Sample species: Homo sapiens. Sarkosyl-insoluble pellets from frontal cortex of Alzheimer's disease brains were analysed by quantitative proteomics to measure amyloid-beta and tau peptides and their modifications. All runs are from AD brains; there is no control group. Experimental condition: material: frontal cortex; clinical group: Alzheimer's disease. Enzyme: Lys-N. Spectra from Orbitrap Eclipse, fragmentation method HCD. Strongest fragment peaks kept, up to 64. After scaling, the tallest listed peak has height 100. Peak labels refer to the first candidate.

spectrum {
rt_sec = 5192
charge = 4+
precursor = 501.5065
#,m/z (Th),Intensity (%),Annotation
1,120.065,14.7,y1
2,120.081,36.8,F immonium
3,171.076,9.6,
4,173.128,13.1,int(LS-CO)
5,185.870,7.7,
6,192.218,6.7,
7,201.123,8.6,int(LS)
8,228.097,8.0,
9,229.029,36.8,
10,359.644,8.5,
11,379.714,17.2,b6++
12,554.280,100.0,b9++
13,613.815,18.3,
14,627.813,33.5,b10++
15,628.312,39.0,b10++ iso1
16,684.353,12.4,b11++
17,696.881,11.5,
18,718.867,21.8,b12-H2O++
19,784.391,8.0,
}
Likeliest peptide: KRRTTDFSDFLSIVGC[Carbamidomethyl]T - 0.90
Modified residues: carbamidomethylation on C16; Formula: C86H139N25O28S; Theoretical neutral mass: 2001.9942 Da; Precursor error: +1.3 ppm; Explained intensity: 72%; Backbone bonds with an ion: 5 of 16; Taxon: Homo sapiens